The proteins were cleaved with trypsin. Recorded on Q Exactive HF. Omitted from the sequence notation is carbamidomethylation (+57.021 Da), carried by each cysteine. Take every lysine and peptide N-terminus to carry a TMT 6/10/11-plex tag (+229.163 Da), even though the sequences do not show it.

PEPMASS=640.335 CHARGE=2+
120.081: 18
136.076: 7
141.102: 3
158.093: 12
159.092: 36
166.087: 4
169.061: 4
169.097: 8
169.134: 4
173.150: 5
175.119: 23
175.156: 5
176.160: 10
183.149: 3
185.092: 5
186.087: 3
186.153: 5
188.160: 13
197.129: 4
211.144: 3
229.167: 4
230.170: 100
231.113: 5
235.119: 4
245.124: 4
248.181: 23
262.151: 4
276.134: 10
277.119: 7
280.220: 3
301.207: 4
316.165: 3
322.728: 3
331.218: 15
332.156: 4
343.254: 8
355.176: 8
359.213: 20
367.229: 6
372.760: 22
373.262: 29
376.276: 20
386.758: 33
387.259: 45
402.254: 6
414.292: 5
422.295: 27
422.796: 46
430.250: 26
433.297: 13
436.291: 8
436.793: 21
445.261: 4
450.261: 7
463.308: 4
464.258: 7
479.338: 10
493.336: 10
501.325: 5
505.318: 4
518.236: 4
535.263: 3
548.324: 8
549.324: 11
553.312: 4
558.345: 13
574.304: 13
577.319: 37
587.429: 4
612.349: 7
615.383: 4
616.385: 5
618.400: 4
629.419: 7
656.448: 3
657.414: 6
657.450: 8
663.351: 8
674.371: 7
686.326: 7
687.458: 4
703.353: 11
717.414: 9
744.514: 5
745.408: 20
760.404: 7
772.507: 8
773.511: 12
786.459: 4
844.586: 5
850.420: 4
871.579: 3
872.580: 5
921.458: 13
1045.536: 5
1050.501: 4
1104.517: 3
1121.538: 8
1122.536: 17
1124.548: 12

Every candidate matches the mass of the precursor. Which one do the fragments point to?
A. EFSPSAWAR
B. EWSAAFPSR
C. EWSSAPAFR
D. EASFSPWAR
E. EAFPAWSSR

E, peptide EAFPAWSSR.

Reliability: 99%
Annotated peaks: 120.081 [immonium F]; 158.093 [y1-NH3]; 159.092 [immonium W]; 175.119 [y1]; 230.170 [intact tag]; 245.124 [y2-NH3]; 262.151 [y2]; 316.165 [int. AFP]; 331.218 [a1]; 332.156 [y3-NH3]; 355.176 [int. PAW]; 359.213 [b1]; 402.254 [a2]; 430.250 [b2]; 518.236 [y4-NH3]; 535.263 [y4]; 549.324 [a3]; 577.319 [b3]; 674.371 [b4]; 686.326 [y6-NH3]; 703.353 [y6]; 717.414 [a5]; 745.408 [b5]; 850.420 [y7]; 921.458 [y8]